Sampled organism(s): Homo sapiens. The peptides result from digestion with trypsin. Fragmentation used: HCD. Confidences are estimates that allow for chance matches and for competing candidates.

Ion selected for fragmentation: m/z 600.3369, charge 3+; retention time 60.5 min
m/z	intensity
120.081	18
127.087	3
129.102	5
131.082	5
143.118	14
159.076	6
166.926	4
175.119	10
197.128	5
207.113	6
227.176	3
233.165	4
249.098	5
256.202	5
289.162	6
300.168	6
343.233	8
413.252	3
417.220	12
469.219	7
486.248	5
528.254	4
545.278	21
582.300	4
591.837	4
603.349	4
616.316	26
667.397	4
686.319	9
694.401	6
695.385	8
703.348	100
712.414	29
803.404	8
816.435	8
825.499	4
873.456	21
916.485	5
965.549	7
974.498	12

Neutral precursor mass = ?
Computed: 1797.989 Da. Method: (m/z − 1.00728) × 3.

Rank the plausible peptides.
[+43.0058]-QKWLLLTGISAQQNR
Confidence: 99%
Other possibilities: none close

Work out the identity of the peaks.
m/z 131.082: internal-TG-CO
m/z 159.076: internal-TG
m/z 175.119: y1+
m/z 227.176: internal-LL
m/z 289.162: y2+
m/z 300.168: b2+
m/z 413.252: b6++
m/z 417.220: y3+
m/z 469.219: b3-NH3+
m/z 486.248: b3+
m/z 528.254: y4-NH3+
m/z 545.278: y4+
m/z 582.300: b4-NH3+
m/z 591.837: y11-H2O++
m/z 616.316: y5+
m/z 686.319: y6-NH3+
m/z 694.401: b5-H2O+
m/z 695.385: b5-NH3+
m/z 703.348: y6+
m/z 712.414: b5+
m/z 816.435: y7+
m/z 825.499: b6+
m/z 873.456: y8+
m/z 965.549: b8-H2O+
m/z 974.498: y9+

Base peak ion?
The peak at m/z 703.348 is y6+: the last 6 residues (SAQQNR), charge 1+.

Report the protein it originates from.
Clathrin heavy chain 1 (CLTC, Q00610), residues 162 to 176.